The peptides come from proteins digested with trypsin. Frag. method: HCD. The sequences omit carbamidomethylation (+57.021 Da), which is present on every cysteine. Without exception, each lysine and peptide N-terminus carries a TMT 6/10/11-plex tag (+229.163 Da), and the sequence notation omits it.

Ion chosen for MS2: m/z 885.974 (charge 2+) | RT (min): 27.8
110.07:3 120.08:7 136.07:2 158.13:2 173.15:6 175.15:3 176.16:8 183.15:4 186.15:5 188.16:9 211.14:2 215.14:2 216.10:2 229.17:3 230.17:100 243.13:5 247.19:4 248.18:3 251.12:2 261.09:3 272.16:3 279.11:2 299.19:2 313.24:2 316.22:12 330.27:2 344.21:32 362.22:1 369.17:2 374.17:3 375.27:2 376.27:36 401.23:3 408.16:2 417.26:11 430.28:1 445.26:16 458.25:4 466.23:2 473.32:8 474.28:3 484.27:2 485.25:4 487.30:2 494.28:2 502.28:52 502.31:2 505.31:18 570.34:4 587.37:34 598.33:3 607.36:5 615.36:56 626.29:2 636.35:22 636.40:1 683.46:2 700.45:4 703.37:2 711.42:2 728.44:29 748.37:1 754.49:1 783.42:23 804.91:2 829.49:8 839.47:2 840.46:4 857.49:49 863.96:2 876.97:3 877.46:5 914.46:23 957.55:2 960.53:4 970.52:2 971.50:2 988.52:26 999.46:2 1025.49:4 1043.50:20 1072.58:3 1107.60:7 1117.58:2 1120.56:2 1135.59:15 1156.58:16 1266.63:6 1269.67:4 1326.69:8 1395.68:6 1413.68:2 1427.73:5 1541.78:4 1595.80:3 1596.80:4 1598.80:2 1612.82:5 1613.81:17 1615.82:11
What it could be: {"NTGIIEMFMEK": "99%"}
Molecular formula: C73[13C]8H133N15[15N]2O22S2 | Calculated monoisotopic mass: 1769.9462 Da | Explained intensity: 81% | Bond coverage: 10 of 10 | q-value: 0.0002
What each peak is: 230.17 = whole tag, 615.36 = b4, 502.28 = b3, 857.49 = b6, 376.27 = y1, 587.37 = a4, 344.21 = b1, 728.44 = b5, 988.52 = b7, 783.42 = y4, 914.46 = y5, 636.35 = y3, 1043.50 = y6, 505.31 = y2, 1156.58 = y7, 445.26 = b2, 1135.59 = b8, 316.22 = a1, 417.26 = a2, 1326.69 = y9, 829.49 = a6, 120.08 = imm. F, 1107.60 = a8, 1266.63 = b9, 1395.68 = b10, 243.13 = internal IE, 877.46 = precursor-NH3²⁺, 1427.73 = y10, 840.46 = b6-NH3, 1025.49 = y6-H2O, 700.45 = a5, 960.53 = a7, 485.25 = b3-NH3, 1269.67 = y8, 598.33 = b4-NH3, 272.16 = internal TGI, 876.97 = precursor-H2O²⁺, 374.17 = internal IEM, 474.28 = a3, 261.09 = internal EM, 484.27 = b3-H2O, 408.16 = internal EMF, 487.30 = y2-H2O, 711.42 = b5-NH3, 279.11 = internal MF, 971.50 = b7-NH3, 251.12 = internal MF-CO, 970.52 = b7-H2O, 1117.58 = b8-H2O, 839.47 = b6-H2O, 215.14 = internal IE-CO